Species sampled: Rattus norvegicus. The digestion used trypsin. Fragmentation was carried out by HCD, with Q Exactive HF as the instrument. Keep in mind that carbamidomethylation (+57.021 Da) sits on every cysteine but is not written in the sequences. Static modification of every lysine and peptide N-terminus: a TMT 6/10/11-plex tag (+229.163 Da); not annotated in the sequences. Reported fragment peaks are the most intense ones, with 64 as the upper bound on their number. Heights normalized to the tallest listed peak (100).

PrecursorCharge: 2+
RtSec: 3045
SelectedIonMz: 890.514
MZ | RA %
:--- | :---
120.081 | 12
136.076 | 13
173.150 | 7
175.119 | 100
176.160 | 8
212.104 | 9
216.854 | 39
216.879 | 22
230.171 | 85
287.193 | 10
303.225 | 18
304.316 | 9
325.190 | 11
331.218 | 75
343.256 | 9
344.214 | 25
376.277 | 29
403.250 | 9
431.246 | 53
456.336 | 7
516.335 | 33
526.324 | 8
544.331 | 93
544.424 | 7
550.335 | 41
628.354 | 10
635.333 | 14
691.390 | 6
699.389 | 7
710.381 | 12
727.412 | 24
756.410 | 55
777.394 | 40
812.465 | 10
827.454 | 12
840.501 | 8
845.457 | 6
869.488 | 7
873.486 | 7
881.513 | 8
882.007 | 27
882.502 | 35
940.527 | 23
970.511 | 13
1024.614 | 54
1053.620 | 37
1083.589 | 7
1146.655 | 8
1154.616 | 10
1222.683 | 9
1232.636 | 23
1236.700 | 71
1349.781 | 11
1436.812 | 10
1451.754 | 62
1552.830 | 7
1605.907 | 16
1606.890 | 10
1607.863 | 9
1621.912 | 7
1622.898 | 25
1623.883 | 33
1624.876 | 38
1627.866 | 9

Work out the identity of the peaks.
175.119 [y1]; 727.412 [y6]; 840.501 [y7]; 1024.614 [y9]; 1236.700 [y11]; 1349.781 [y12]; 1436.812 [y13]; 344.214 [b1]; 431.246 [b2]; 544.331 [b3]; 756.410 [b5]; 827.454 [b6]; 940.527 [b7]; 1053.620 [b8]; 1605.907 [b13]; 710.381 [y6-17]; 526.324 [b3-18]; 403.250 [a2]; 516.335 [a3]; 881.513 [p-18^2]; 882.007 [p-17^2]; 212.104 [internal PN]; 325.190 [internal LPN]; 230.171 [cleaved tag]; 882.502 [p-17^2 13C]

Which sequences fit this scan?
NSLPDALLPNLLDR
Conf.: 99%

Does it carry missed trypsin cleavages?
It has none.

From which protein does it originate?
Dedicator of cytokinesis 7 (Dock7, A0A8I6ACL2), residues 200 to 213 (other genes whose proteins hold it: 1).

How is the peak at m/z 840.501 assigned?
The m/z 840.501 peak is y7, meaning the last 7 residues (LPNLLDR), charge 1+.